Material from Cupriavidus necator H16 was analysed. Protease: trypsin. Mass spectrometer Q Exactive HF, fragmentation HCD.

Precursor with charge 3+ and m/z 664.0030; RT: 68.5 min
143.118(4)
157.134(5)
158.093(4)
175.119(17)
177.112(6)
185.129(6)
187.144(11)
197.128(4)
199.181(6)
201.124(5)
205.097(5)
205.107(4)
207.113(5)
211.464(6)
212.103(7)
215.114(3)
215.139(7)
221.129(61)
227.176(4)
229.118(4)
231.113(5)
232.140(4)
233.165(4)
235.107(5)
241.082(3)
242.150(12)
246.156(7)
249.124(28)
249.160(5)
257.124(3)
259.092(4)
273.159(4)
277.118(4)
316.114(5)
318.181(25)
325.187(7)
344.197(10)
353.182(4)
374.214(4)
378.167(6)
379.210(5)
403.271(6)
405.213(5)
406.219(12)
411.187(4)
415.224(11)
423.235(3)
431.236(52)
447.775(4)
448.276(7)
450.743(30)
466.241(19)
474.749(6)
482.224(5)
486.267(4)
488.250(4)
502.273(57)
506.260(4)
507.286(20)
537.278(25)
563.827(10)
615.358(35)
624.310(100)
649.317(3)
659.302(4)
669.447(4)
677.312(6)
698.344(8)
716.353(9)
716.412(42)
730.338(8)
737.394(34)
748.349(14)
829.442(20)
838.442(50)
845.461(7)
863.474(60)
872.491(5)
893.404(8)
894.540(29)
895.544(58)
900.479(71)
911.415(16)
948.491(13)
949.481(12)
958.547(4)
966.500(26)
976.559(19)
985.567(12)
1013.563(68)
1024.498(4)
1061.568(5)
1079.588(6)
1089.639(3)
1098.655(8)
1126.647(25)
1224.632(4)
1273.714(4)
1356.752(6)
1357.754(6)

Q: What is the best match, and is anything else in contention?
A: TFEEGLAYLQTISASFGR (very high, 99%)

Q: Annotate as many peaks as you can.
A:
y1+ 175.119
y2+ 232.140
y3+ 379.210
y4+ 466.241
y5+ 537.278
y6+ 624.310
y7+ 737.394
y8+ 838.442
y9+ 966.500
y10+ 1079.588
b2+ 249.124
b3+ 378.167
b6+ 677.312
b7+ 748.349
b8+ 911.415
b9+ 1024.498
y1-NH3+ 158.093
y2-NH3+ 215.114
y9-H2O+ 948.491
y9-NH3+ 949.481
y9-H2O++ 474.749
y10-H2O+ 1061.568
y11-H2O+ 1224.632
b2-H2O+ 231.113
b6-H2O+ 659.302
b7-H2O+ 730.338
b8-H2O+ 893.404
a2+ 221.129
a6+ 649.317
int(GLA) 242.150
int(EEG) 316.114
int(YLQ) 405.213
int(YLQT) 506.260

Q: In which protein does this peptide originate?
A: 3-hydroxybutyrate-oligomer hydrolase (phaZc, Q4W8C9), residues 157 to 174.

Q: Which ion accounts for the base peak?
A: The peak at m/z 624.310 is y6+: the last 6 residues (SASFGR), charge 1+.

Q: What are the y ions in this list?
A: y1, y2, y3, y4, y5, y6, y7, y8, y9 and y10.

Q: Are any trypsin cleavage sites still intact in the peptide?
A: Missed sites: 0.